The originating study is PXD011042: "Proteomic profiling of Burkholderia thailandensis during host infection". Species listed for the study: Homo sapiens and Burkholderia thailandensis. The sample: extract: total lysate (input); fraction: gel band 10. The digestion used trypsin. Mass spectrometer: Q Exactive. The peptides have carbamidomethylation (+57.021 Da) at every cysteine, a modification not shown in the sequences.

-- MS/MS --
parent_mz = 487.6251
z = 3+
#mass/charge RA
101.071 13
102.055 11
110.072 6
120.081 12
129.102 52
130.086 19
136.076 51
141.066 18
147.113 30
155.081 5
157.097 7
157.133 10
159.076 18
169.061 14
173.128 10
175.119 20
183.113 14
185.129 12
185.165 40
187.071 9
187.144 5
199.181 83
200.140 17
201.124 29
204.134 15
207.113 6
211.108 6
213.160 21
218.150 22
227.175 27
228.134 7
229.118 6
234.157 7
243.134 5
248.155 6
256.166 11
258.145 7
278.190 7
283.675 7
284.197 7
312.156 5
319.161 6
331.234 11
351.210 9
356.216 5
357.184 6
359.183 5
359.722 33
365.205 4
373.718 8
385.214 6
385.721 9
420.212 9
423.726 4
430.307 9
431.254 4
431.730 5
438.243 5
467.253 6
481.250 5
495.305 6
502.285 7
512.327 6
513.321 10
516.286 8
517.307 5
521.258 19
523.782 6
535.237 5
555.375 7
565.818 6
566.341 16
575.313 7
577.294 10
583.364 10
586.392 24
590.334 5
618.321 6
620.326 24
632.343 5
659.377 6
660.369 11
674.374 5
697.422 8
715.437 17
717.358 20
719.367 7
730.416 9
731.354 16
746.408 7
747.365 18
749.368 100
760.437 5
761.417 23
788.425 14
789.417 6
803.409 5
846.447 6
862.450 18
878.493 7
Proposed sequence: KRVQAYEGVVIAK
Match probability: 99%
Bond coverage: 8 of 12; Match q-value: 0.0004; Protein: Large ribosomal subunit protein bL19 (rplS, Q2SXZ8); Location: 42-54; Taxon: Burkholderia thailandensis
Peak labels:
129.102,y1-H2O
136.076,immonium Y
147.113,y1
201.124,y2-NH3
586.392,y6
218.150,y2
130.086,y1-NH3
200.140,y2-H2O
715.437,y7
566.341,b5-NH3
101.071,immonium Q
102.055,immonium E
331.234,y3
256.166,int(GVV)
583.364,b5
430.307,y4
516.286,b9 2+
373.718,b6 2+
697.422,y7-H2O
283.675,b5-NH3 2+
284.197,int(VIA)
878.493,y8
555.375,a5
495.305,b4-NH3
248.155,b4-NH3 2+
565.818,b10 2+
512.327,b4
438.243,b7 2+
365.205,b6-NH3 2+